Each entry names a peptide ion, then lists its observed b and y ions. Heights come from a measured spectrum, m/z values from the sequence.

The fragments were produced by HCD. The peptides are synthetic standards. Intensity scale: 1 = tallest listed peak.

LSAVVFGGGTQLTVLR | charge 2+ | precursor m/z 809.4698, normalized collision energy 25
175.119; 0.05 "y1" / 201.123; 0.02 "b2" / 272.160; 0.18 "b3" / 288.203; 0.04 "y2"
371.229; 0.33 "b4" / 387.271; 0.05 "y3" / 470.297; 0.18 "b5" / 488.319; 0.07 "y4"
574.825; 0.04 "y11++" / 617.366; 0.03 "b6" / 887.531; 0.09 "y8" / 944.552; 0.23 "y9"
1001.574; 0.80 "y10" / 1148.642; 1.00 "y11" / 1247.711; 0.50 "y12"

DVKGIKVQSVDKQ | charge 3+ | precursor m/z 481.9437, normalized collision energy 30
147.076; 0.41 "y1" / 215.103; 0.18 "b2" / 275.171; 0.17 "y2" / 321.203; 0.01 "b6++"
343.198; 0.04 "b3" / 352.682; 0.03 "y6++" / 370.737; 0.06 "b7++" / 390.198; 0.12 "y3"
400.219; 0.09 "b4" / 402.217; 0.02 "y7++" / 434.766; 0.01 "b8++" / 466.264; 0.14 "y8++"
478.282; 0.12 "b9++" / 489.267; 0.07 "y4" / 513.303; 0.18 "b5" / 522.806; 0.05 "y9++"
527.816; 0.06 "b10++" / 551.317; 1.00 "y10++" / 576.299; 0.28 "y5" / 585.330; 0.27 "b11++"
615.364; 0.70 "y11++" / 641.398; 0.07 "b6" / 649.377; 0.12 "b12++" / 704.357; 0.10 "y6"
740.466; 0.03 "b7" / 803.426; 0.08 "y7" / 868.525; 0.02 "b8" / 931.521; 0.04 "y8"
955.557; 0.15 "b9" / 1054.625; 0.04 "b10" / 1101.626; 0.02 "y10" / 1169.652; 0.05 "b11"

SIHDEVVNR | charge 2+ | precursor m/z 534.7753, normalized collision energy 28
175.119; 0.03 "y1" / 201.123; 0.02 "b2" / 289.162; 0.02 "y2" / 338.182; 0.10 "b3"
388.230; 0.03 "y3" / 434.717; 1.00 "y7++" / 453.209; 0.03 "b4" / 487.299; 0.04 "y4"
491.259; 0.04 "y8++" / 582.252; 0.02 "b5" / 616.341; 0.08 "y5" / 681.320; 0.03 "b6"
731.368; 0.28 "y6" / 780.389; 0.01 "b7" / 868.427; 0.14 "y7" / 894.432; 0.01 "b8"

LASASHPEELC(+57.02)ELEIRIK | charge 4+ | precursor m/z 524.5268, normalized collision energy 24
147.113; 0.01 "y1" / 185.128; 0.16 "b2" / 260.197; 0.01 "y2" / 265.195; 0.01 "y4++"
272.160; 0.01 "b3" / 329.716; 0.01 "y5++" / 386.258; 0.01 "y6++" / 416.298; 0.01 "y3"
510.273; 0.05 "y12+++" / 529.382; 0.01 "y4" / 530.795; 0.01 "y8++" / 555.959; 0.01 "y13+++"
567.289; 0.01 "b6" / 584.970; 0.02 "y14+++" / 587.337; 0.01 "y9++" / 608.649; 0.04 "y15+++"
637.660; 1.00 "y16+++" / 651.858; 0.01 "y10++" / 658.425; 0.02 "y5" / 661.339; 0.42 "y17+++"
662.796; 0.01 "b12++" / 764.906; 0.05 "y12++" / 771.509; 0.01 "y6" / 833.435; 0.01 "y13++"
876.951; 0.01 "y14++" / 900.551; 0.01 "y7" / 918.451; 0.01 "b16++" / 922.427; 0.01 "b9"

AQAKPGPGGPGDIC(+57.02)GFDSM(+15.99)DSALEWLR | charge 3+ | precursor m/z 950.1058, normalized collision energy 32
175.119; 0.62 "y1" / 200.103; 1.00 "b2" / 271.140; 0.56 "b3" / 288.203; 0.33 "y2"
399.235; 0.12 "b4" / 474.282; 0.76 "y3" / 517.257; 0.17 "b12++" / 553.309; 0.09 "b6"
568.774; 0.08 "y9++" / 573.799; 0.07 "b13++" / 603.325; 0.58 "y4" / 707.383; 0.11 "b8"
716.409; 0.48 "y5" / 764.405; 0.19 "b9" / 787.446; 0.47 "y6" / 813.372; 0.06 "b17++"
874.478; 0.86 "y7" / 908.406; 0.15 "y15++" / 918.479; 0.11 "b11" / 989.505; 0.65 "y8"
1033.506; 0.54 "b12" / 1136.541; 0.22 "y9" / 1146.590; 0.30 "b13" / 1223.573; 0.34 "y10"
1225.541; 0.27 "y23++" / 1338.599; 0.46 "y11" / 1363.642; 0.10 "b15" / 1542.689; 0.18 "y13"
1702.720; 0.09 "y14"

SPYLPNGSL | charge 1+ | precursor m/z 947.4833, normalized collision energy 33
132.102; 0.01 "y1" / 185.092; 0.13 "b2" / 219.134; 0.02 "y2" / 276.155; 0.01 "y3"
348.155; 0.69 "b3" / 390.198; 0.05 "y4" / 461.239; 0.18 "b4" / 487.251; 1.00 "y5"
558.292; 0.02 "b5" / 600.335; 0.14 "y6" / 672.335; 0.01 "b6" / 729.357; 0.01 "b7"
816.389; 0.02 "b8" / 860.451; 0.01 "y8"

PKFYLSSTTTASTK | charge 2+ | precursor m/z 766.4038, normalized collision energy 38
147.113; 0.31 "y1" / 226.155; 1.00 "b2" / 248.160; 0.21 "y2" / 335.193; 0.30 "y3"
373.223; 0.77 "b3" / 406.230; 0.24 "y4" / 507.277; 0.26 "y5" / 536.287; 0.09 "b4"
608.325; 0.21 "y6" / 649.371; 0.07 "b5" / 709.373; 0.18 "y7" / 796.405; 0.15 "y8"
883.437; 0.48 "y9" / 996.521; 0.27 "y10" / 1159.584; 0.23 "y11" / 1306.652; 0.16 "y12"

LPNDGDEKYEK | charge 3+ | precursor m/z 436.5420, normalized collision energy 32
147.113; 0.67 "y1" / 276.155; 0.17 "y2" / 348.682; 0.26 "y5++" / 406.195; 0.33 "y6++"
439.219; 0.38 "y3" / 440.214; 0.12 "b4" / 492.219; 0.16 "y8++" / 549.241; 0.45 "y9++"
597.767; 1.00 "y10++" / 612.262; 0.18 "b6" / 696.356; 0.18 "y5" / 868.405; 0.34 "y7"
983.432; 0.23 "y8" / 1097.475; 0.37 "y9"

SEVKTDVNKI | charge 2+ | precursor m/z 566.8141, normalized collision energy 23
132.102; 0.16 "y1" / 217.082; 0.80 "b2" / 260.197; 0.33 "y2" / 316.150; 0.26 "b3"
374.240; 0.12 "y3" / 409.243; 0.08 "y7++" / 444.245; 0.14 "b4" / 458.777; 1.00 "y8++"
473.308; 0.37 "y4" / 501.267; 0.67 "b9++" / 523.298; 0.10 "y9++" / 660.320; 0.41 "b6"
689.383; 0.47 "y6" / 759.388; 0.34 "b7" / 817.478; 0.41 "y7" / 873.431; 0.72 "b8"
916.546; 0.28 "y8" / 1001.526; 0.18 "b9"